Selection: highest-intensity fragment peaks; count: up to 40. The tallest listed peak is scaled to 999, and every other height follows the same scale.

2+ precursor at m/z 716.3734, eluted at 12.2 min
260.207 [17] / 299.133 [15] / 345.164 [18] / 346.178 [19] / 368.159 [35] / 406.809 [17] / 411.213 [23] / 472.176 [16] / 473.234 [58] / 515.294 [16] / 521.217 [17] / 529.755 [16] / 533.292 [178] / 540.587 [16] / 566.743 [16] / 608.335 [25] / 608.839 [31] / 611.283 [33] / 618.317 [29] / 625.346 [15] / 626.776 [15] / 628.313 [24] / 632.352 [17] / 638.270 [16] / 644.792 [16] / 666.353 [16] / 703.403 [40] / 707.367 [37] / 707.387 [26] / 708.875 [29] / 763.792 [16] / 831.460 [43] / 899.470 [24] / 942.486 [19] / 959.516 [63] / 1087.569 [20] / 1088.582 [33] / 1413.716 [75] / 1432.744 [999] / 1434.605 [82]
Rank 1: TDKQQQAVSGELK - 99%
Elemental formula: C59H102N18O23; Calculated monoisotopic mass: 1430.7365 Da; Precursor mass error: -3.0 ppm; Backbone bonds with an ion: 7 of 12; From protein: Uncharacterized protein (BruAb1_1686, Q57BH9)
Fragment matches: y5 at 533.29, y6 +V at 632.35, y7 +A at 703.40, y8 +Q at 831.46, y9 +Q at 959.52, y10 +Q at 1087.57, y11(2+) +K at 608.34, b4 at 473.23, b8 at 899.47, y9-NH3 at 942.49, p-H2O(2+) at 707.37, y11(2+)+i at 608.84

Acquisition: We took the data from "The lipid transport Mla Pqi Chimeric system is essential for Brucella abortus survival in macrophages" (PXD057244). Sample species: Brucella abortus. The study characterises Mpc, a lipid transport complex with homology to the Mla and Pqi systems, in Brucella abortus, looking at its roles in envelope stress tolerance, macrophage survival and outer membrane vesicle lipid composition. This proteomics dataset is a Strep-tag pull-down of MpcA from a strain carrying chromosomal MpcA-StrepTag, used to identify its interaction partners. The sample: material: cell lysate; extract: Strep-tag affinity pull-down of MpcA (MagStrep XT beads). Proteins were proteolysed with trypsin. Spectra were acquired on timsTOF Pro.